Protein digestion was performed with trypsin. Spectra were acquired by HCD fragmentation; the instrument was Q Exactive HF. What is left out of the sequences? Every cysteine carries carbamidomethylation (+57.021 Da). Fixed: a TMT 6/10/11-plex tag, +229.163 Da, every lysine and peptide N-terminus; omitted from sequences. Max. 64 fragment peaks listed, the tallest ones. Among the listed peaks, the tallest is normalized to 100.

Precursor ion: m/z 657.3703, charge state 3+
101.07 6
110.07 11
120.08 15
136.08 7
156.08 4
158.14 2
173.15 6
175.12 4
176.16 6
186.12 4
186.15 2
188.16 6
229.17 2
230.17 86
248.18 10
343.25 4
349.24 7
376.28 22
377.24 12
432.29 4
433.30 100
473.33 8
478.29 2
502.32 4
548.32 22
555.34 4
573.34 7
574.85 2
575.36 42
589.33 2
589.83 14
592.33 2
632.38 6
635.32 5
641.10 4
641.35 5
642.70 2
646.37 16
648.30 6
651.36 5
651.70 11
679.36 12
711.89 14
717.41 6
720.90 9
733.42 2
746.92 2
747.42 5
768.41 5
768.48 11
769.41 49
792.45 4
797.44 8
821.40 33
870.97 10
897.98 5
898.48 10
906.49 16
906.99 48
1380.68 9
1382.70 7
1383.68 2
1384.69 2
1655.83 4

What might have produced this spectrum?
FTNNDKIMN(deam)GK, secure, 99%

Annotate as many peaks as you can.
120.08 is F immonium | 230.17 is intact tag | 349.24 is a1 | 376.28 is y1 | 377.24 is b1 | 433.30 is y2 | 478.29 is b2 | 548.32 is y3 | 575.36 is y6++ | 589.83 is b6++ | 592.33 is b3 | 646.37 is b7++ | 651.36 is parent-H2O+++ | 651.70 is parent-NH3+++ | 679.36 is y4 | 711.89 is b8++ | 717.41 is int. DKIM | 769.41 is b9++ | 792.45 is y5 | 797.44 is y10++ | 821.40 is b5

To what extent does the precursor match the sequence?
The deviation from the calculated m/z of 657.3710 is -1.0 ppm.

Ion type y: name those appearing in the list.
y1, y2, y3, y4, y5, y6 and y10.